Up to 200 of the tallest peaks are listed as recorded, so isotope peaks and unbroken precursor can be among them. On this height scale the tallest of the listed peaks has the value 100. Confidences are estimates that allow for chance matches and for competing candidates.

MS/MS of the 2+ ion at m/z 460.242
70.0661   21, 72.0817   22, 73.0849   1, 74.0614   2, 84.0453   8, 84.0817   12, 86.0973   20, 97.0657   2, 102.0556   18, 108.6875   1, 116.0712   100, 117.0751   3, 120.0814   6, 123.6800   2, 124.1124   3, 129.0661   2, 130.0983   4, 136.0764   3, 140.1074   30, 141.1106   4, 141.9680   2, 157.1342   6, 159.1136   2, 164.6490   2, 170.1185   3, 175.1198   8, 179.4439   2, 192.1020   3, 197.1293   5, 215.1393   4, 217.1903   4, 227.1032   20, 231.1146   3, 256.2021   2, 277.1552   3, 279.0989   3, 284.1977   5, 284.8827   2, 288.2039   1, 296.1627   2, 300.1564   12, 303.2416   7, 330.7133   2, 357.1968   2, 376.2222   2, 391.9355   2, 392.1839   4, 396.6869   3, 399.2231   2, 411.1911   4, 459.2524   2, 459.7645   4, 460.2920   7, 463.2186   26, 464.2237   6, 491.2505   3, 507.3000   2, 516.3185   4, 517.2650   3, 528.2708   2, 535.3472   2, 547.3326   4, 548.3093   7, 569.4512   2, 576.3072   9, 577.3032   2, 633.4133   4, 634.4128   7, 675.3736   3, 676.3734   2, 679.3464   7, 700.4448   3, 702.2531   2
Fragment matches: 70.07 (immonium P), 72.08 (immonium V), 73.08 (immonium V isotope), 84.05 (immonium E-H2O), 86.10 (immonium L/I), 102.06 (immonium E), 116.07 (y1), 117.08 (y1 isotope), 136.08 (immonium Y), 157.13 (a1), 227.10 (y2-H2O), 277.16 (internal-YL), 279.10 (internal-DY), 300.16 (b2), 376.22 (internal-YLV), 392.18 (internal-DYL), 463.22 (b3), 464.22 (b3 isotope), 491.25 (internal-DYLV), 548.31 (a4), 576.31 (b4), 675.37 (b5), 676.37 (b5 isotope)
Possible sequences: {"K(prop)DYLVEP": 0.85, "other": 0.15}
Modified residues: propionylation on K1; Elemental formula: C43H66N8O14; Calculated mass: 918.4698 Da; Share of listed intensity explained: 61%

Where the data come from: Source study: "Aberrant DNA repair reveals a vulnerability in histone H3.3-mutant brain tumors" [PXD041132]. The material is from Homo sapiens. Recorded for this sample: strain: U2OS; material: cells (histone gel bands from total extract). Digestion: trypsin. Recorded with HCD fragmentation (instrument: Q Exactive HF).